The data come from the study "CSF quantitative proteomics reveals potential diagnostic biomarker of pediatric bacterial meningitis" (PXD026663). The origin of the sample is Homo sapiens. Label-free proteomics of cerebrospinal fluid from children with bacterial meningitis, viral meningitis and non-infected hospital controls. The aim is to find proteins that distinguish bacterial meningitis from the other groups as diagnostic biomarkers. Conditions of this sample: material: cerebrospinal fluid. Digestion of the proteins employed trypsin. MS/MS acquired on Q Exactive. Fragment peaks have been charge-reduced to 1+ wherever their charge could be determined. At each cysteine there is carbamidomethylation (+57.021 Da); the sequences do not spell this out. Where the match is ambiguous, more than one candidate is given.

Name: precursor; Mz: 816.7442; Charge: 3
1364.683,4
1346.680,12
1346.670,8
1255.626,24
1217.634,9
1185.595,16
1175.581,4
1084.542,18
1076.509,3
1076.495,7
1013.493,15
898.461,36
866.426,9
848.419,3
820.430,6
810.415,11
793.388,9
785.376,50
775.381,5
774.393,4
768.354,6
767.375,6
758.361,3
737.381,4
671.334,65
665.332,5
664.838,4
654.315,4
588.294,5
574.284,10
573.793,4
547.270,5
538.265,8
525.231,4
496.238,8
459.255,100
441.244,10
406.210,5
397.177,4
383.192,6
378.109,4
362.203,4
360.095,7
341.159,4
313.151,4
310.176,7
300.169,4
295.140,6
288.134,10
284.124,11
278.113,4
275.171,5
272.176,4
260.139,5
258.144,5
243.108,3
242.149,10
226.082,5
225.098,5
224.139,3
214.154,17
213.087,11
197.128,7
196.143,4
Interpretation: QLYNKYPDAVATWLNPDPSQK, 0.99
Chemical formula: C112H166N28O34; Calculated mass: 2447.2121 Da; Backbone bonds with an ion: 12 of 20; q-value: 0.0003; Source protein: Osteopontin (SPP1, P10451); Location: 31-51; Taxon: Homo sapiens; Neutral mass: 2447.211 Da
Annotation:
213.087: int PD
214.154: a2
224.139: b2-H2O
242.149: b2
258.144: y2-NH3
260.139: int TW-CO
272.176: int WL-CO
275.171: y2
278.113: int YN
284.124: int PDA
288.134: int TW
295.140: int PSQ-H2O
300.169: int WL
313.151: int PSQ
362.203: y3
383.192: int PDAV
406.210: int YNK
441.244: y4-H2O
459.255: y4
525.231: int PDPSQ
538.265: b9-H2O++
547.270: b9++
574.284: y5
588.294: b10-NH3++
654.315: y6-NH3
671.334: y6
767.375: y7-H2O
768.354: y7-NH3
785.376: y7
793.388: b6-NH3
810.415: b6
898.461: y8
1076.509: b9-NH3
1084.542: y9
1175.581: b10-NH3
1185.595: y10
1346.670: b12-H2O
1364.683: b12